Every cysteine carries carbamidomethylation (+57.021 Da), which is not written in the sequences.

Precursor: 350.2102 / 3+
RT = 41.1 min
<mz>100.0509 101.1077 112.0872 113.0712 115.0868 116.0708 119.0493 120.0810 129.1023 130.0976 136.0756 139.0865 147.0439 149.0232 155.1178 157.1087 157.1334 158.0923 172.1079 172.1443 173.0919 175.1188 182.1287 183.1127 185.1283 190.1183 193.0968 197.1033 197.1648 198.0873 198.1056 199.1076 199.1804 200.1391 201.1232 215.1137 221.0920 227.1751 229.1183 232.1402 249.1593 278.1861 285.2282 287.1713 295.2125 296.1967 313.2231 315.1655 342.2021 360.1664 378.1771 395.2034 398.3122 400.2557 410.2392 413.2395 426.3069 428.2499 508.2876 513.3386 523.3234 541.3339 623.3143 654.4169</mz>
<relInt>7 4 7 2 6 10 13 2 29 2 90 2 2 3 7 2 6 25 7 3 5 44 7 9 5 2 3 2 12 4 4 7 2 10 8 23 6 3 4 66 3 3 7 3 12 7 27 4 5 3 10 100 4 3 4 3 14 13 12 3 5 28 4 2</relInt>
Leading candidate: KAILDIYGR - 0.99
Modified residues: none; Formula: C48H81N13O13; Calculated mass: 1047.6077 Da; Matched intensity: 78%; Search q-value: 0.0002; Order taken from the database: K1-A2
Peak labels: a1+ (101.1077), immonium R-NH3 (112.0872), immonium Y (136.0756), y1-H2O+ (157.1087), AI-CO internal (157.1334), y1-NH3+ (158.0923), a2+ (172.1443), y1+ (175.1188), b2-H2O+ (182.1287), b2-NH3+ (183.1127), AI internal (185.1283), YG-CO internal (193.0968), y3++ (198.1056), IL-CO internal (199.1804), b2+ (200.1391), LD-CO internal (201.1232), y2-NH3+ (215.1137), YG internal (221.0920), IL internal (227.1751), LD internal (229.1183), y2+ (232.1402), a3+ (285.2282), b3-H2O+ (295.2125), b3-NH3+ (296.1967), b3+ (313.2231), ILD internal (342.2021), y3-NH3+ (378.1771), y3+ (395.2034), a4+ (398.3122), AILD internal (413.2395), b4+ (426.3069), y4+ (508.2876), a5+ (513.3386), b5-H2O+ (523.3234), b5+ (541.3339), y5+ (623.3143), b6+ (654.4169)

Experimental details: Sample from Synechococcus elongatus PCC 7942 = FACHB-805. Conditions of this sample: strain: PCC 7942; material: isolated thylakoid membranes; genotype: wild type; medium: BG11; treatment: growth light (40 µmol photons m-2 s-1); time: 14 days. Protein cleavage by trypsin. Tandem mass spectra were obtained on Q Exactive.